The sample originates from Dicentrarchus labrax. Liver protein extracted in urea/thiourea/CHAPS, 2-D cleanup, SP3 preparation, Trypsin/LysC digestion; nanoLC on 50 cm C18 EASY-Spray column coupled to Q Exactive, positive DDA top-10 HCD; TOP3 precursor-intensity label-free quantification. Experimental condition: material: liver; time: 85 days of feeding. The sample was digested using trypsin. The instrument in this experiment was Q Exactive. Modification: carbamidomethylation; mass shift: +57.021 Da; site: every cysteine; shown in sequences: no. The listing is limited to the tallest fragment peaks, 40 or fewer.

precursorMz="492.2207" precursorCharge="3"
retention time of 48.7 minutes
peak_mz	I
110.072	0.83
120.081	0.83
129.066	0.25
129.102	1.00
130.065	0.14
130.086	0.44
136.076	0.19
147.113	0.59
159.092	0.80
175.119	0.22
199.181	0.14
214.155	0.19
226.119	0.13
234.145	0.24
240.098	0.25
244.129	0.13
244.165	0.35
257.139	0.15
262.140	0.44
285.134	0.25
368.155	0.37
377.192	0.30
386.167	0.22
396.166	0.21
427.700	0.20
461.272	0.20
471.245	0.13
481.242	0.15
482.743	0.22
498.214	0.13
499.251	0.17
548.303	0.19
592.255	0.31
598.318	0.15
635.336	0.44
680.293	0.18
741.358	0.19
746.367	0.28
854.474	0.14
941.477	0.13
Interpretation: QFHFHWGASDDK, good, 90%
Modifications: none
Chemical formula: C68H87N19O19
Theoretical neutral mass: 1473.6426 Da
Precursor error: -1.6 ppm
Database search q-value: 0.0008
Precursor neutral mass: 1473.640 Da
Order taken from the database: Q1-W6, G7-D10
Peak annotations: 147.113 y1, 262.140 y2, 592.255 y6, 129.102 y1-18, 130.086 y1-17, 244.129 y2-18, 396.166 b3-17, 680.293 b5-17, 129.066 int GA, 257.139 int FH-28, 285.134 int FH, 110.072 H immonium, 120.081 F immonium, 159.092 W immonium